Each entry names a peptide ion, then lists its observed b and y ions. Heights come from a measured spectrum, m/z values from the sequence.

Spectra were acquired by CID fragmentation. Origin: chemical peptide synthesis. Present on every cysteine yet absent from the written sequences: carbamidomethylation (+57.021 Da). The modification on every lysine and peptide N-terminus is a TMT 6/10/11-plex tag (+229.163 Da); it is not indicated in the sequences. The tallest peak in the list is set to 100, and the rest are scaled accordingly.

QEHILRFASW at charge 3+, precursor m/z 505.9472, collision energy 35
892.504   18 [y7]
850.498   1 [b5]
779.420   50 [y6]
737.414   1 [b4]
666.336   12 [y5]
656.372   100 [b9^2]
624.330   38 [b3]
612.856   54 [b8^2]
579.806   1 [y9^2]
577.338   7 [b7^2]
515.285   3 [y8^2]
487.271   22 [b2]
446.756   4 [y7^2]
425.753   5 [b5^2]
369.211   24 [b4^2]
358.229   4 [b1]
312.669   69 [b3^2]
292.129   13 [y2]
205.097   14 [y1]

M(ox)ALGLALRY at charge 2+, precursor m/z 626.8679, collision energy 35
915.553   21 [b7]
876.530   51 [y8]
805.493   18 [y7]
802.469   38 [b6]
731.432   22 [b5]
692.409   31 [y6]
635.388   4 [y5]
561.327   16 [b3]
536.331   100 [b8^2]
522.303   14 [y4]
451.266   4 [y3]
448.243   10 [b2]
377.206   15 [b1]
338.182   5 [y2]

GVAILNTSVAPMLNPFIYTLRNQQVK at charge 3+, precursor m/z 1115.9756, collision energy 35
1968.119   2 [b17]
1963.133   4 [y14]
1855.035   3 [b16]
1850.049   15 [y13]
1736.006   37 [y12]
1638.953   4 [y11]
1610.914   17 [b14]
1530.368   8 [y25^2]
1496.871   8 [b13]
1491.885   11 [y10]
1485.825   37 [b25^2]
1480.833   28 [y24^2]
1445.315   42 [y23^2]
1436.291   29 [b24^2]
1388.773   68 [y22^2]
1383.787   6 [b12]
1378.800   32 [y9]
1372.262   7 [b23^2]
1332.231   65 [y21^2]
1308.233   10 [b22^2]
1275.209   40 [y20^2]
1252.746   3 [b11]
1251.211   11 [b21^2]
1224.685   48 [y19^2]
1215.737   18 [y8]
1181.169   54 [y18^2]
1155.693   98 [b10]
1131.635   89 [y17^2]
1096.117   100 [y16^2]
1084.656   44 [b9]
1047.590   5 [y15^2]
1001.605   12 [y6]
985.588   31 [b8]
982.070   11 [y14^2]
925.528   20 [y13^2]
898.556   27 [b7]
868.506   37 [y12^2]
845.504   16 [y5]
819.980   2 [y11^2]
797.508   43 [b6]
746.446   4 [y10^2]
731.461   6 [y4]
689.904   12 [y9^2]
683.465   51 [b5]
608.372   3 [y8^2]
603.403   6 [y3]
570.381   67 [b4]
557.848   2 [y7^2]
501.306   1 [y6^2]
475.344   14 [y2]
457.297   53 [b3]
386.260   25 [b2]
376.276   22 [y1]

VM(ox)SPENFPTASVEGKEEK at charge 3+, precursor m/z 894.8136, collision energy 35
1634.793   25 [b13]
1632.921   25 [y11]
1177.683   50 [y6]
1060.567   50 [y15^2]
1050.513   25 [b7]
1048.640   25 [y5]
816.964   50 [y11^2]
682.395   25 [y8^2]
634.361   25 [y3]
524.824   100 [y5^2]
505.318   25 [y2]
376.276   75 [y1]
329.239   25 [b1]

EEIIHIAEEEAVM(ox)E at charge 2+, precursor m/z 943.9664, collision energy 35
1592.837   4 [b12]
1493.769   4 [b11]
1422.731   4 [b10]
1399.677   1 [y12]
1293.689   5 [b9]
1286.593   2 [y11]
1173.509   6 [y10]
1164.646   5 [b8]
1036.450   8 [y9]
1035.604   8 [b7]
964.567   11 [b6]
923.366   11 [y8]
870.440   95 [b13^2]
852.329   16 [y7]
851.482   15 [b5]
796.922   50 [b12^2]
764.864   4 [y13^2]
747.388   100 [b11^2]
723.287   3 [y6]
714.424   16 [b4]
711.869   15 [b10^2]
700.342   11 [y12^2]
647.348   14 [b9^2]
643.800   4 [y11^2]
601.339   10 [b3]
594.244   2 [y5]
587.258   2 [y10^2]
582.827   8 [b8^2]
518.305   4 [b7^2]
488.255   3 [b2]
394.164   2 [y3]
359.213   1 [b1]
295.096   2 [y2]

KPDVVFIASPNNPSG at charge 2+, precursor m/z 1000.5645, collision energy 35
1741.005   5 [b12]
1626.962   3 [b11]
1415.866   51 [b9]
1413.701   4 [y14]
1328.834   61 [b8]
1257.797   40 [b7]
1201.621   2 [y12]
1144.713   22 [b6]
1102.553   1 [y11]
963.048   14 [b14^2]
919.532   7 [b13^2]
898.576   15 [b4]
871.006   100 [b12^2]
856.416   4 [y9]
813.985   13 [b11^2]
799.508   29 [b3]
756.963   1 [b10^2]
743.332   8 [y8]
708.437   30 [b9^2]
672.295   23 [y7]
664.921   24 [b8^2]
629.402   15 [b7^2]
587.428   23 [b1]
585.263   29 [y6]
374.167   2 [y4]

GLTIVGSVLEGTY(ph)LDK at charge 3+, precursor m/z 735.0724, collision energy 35
1356.794   2 [b12]
1255.746   9 [b11]
1247.612   4 [y8]
1198.724   61 [b10]
1134.528   6 [y7]
1069.682   31 [b9]
1005.486   53 [y6]
959.013   5 [y15^2]
956.598   46 [b8]
948.464   15 [y5]
902.471   3 [y14^2]
857.529   46 [b7]
851.947   3 [y13^2]
847.416   36 [y4]
795.405   5 [y12^2]
770.497   12 [b6]
745.871   10 [y11^2]
717.360   93 [y10^2]
713.476   100 [b5]
673.844   10 [y9^2]
624.310   26 [y8^2]
614.407   20 [b4]
604.387   88 [y3]
567.768   30 [y7^2]
503.246   24 [y6^2]
501.323   2 [b3]
491.303   60 [y2]
474.736   24 [y5^2]
424.212   2 [y4^2]
376.276   59 [y1]
287.192   3 [b1]

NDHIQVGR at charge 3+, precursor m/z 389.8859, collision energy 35
709.383   3 [b4]
596.299   58 [b3]
572.352   26 [y5]
497.269   2 [b7^2]
468.759   5 [b6^2]
459.240   100 [b2]
419.224   17 [b5^2]
412.722   2 [y7^2]
355.195   41 [b4^2]
344.213   3 [b1]
331.209   28 [y3]
298.653   62 [b3^2]
286.679   20 [y5^2]
232.140   7 [y2]
175.119   6 [y1]

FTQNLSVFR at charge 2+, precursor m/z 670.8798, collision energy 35
1166.641   48 [b8]
1019.572   57 [b7]
964.521   100 [y8]
920.504   67 [b6]
863.473   30 [y7]
833.472   43 [b5]
735.415   24 [y6]
720.388   58 [b4]
621.372   14 [y5]
606.345   28 [b3]
508.288   17 [y4]
478.286   22 [b2]
421.256   7 [y3]
377.239   37 [b1]
322.187   9 [y2]

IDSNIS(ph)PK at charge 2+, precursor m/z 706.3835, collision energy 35
1069.513   2 [y7]
1036.491   2 [b7]
954.486   7 [y6]
939.439   2 [b6]
867.454   2 [y5]
772.440   5 [b5]
753.411   2 [y4]
659.356   11 [b4]
640.327   5 [y3]
545.313   2 [b3]
473.328   100 [y2]
458.281   14 [b2]
377.209   2 [y4^2]
376.276   7 [y1]
343.254   3 [b1]

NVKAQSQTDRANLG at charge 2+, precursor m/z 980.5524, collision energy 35
1771.982   4 [b12]
1616.892   3 [y13]
1517.823   16 [y12]
1430.800   100 [b9]
1315.773   8 [b8]
1214.726   17 [b7]
1160.565   42 [y11]
1089.528   19 [y10]
1086.667   5 [b6]
999.635   24 [b5]
961.470   31 [y9]
943.036   41 [b13^2]
886.494   72 [b12^2]
874.438   14 [y8]
871.577   32 [b4]
829.473   8 [b11^2]
808.950   22 [y13^2]
800.539   40 [b3]
793.954   44 [b10^2]
759.415   6 [y12^2]
746.379   8 [y7]
715.904   41 [b9^2]
658.390   5 [b8^2]
645.331   2 [y6]
607.867   1 [b7^2]
530.305   94 [y5]
481.239   1 [y9^2]
443.282   14 [b2]
344.213   13 [b1]

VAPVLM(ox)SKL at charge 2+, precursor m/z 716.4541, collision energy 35
1103.670   44 [y8]
1032.632   80 [y7]
943.548   4 [b7]
935.580   2 [y6]
856.516   6 [b6]
836.511   13 [y5]
723.427   6 [y4]
709.481   17 [b5]
650.907   37 [b8^2]
596.397   17 [b4]
576.392   16 [y3]
552.338   7 [y8^2]
516.820   6 [y7^2]
497.328   3 [b3]
489.360   8 [y2]
418.759   1 [y5^2]
400.276   100 [b2]
329.239   63 [b1]